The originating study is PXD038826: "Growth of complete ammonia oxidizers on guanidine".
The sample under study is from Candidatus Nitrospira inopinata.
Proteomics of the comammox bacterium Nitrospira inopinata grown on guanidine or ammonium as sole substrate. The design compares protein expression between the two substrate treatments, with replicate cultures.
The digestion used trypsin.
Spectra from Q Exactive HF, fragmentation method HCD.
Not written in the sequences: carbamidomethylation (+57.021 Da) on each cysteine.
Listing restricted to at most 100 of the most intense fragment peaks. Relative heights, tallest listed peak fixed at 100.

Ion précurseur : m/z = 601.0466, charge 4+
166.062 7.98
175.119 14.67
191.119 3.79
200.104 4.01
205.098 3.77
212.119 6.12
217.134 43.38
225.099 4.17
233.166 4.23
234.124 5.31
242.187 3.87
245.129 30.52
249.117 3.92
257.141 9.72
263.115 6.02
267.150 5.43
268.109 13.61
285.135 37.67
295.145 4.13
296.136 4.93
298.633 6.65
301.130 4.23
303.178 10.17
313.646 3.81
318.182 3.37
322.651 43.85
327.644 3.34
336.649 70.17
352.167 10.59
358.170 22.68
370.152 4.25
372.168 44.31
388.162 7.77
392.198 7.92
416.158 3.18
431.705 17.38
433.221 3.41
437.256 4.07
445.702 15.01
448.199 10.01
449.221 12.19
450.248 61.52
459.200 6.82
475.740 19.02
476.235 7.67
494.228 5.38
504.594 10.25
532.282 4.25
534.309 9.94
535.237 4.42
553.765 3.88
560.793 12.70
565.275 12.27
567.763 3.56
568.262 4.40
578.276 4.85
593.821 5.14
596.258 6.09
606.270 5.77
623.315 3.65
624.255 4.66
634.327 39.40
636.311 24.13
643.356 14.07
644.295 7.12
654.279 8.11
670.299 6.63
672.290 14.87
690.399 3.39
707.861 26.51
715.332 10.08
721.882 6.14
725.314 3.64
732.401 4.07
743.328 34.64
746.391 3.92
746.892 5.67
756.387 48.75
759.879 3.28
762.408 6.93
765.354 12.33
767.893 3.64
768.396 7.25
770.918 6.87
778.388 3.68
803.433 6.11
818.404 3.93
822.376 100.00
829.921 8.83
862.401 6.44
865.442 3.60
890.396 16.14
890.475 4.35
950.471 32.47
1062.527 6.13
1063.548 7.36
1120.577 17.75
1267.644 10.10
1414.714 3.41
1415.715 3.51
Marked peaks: y8 at 822.376; b5++ at 336.649; y4 at 450.248; y14++ at 756.387; b6++ at 372.168; internal FP-CO at 217.134; y12++ at 634.327; b2 at 285.135; b6 at 743.328; y9 at 950.471; internal FP at 245.129; y13++ at 707.861; y6 at 636.311; y9++ at 475.740; y11 at 1120.577; b7 at 890.396; b7++ at 445.702; b5 at 672.290; y1 at 175.119; y11++ at 560.793; y7 at 765.354; y5 at 565.275; internal PFFG at 449.221; internal FFG at 352.167; y14+++ at 504.594; y3 at 303.178; y12 at 1267.644; a6 at 715.332; b3 at 448.199; a2 at 257.141; y15++ at 829.921; b5-H2O at 654.279; internal FPF at 392.198; internal HYS at 388.162; y10 at 1063.548; a5 at 644.295; internal YSHA at 459.200; a7 at 862.401; internal FF-CO at 267.150; b8++ at 494.228; internal SHA at 296.136; b4 at 535.237; b9++ isotope at 568.262; internal HYS-H2O at 370.152; y10++ at 532.282; internal HY at 301.130; internal SH at 225.099; internal FF at 295.145; internal LK at 242.187; internal FG at 205.098; b6-H2O at 725.314; y16++ at 865.442; b9++ at 567.763; y13 isotope at 1415.715; y4-NH3 at 433.221; y13 at 1414.714; internal PFFGLK at 690.399; internal FGL at 318.182; b5-H2O++ at 327.644
Proposed peptide: FHYSHAFPFFGLKGEADFGAR (very strong, 99%)
Modified residues: none; Calculated mass: 2400.1440 Da; Precursor error: +5.5 ppm; Bond coverage: 18 of 20; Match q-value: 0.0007; Organism: Candidatus Nitrospira; Measured neutral mass: 2400.157 Da; Order not shown by the fragments: F1-H2, G19-A20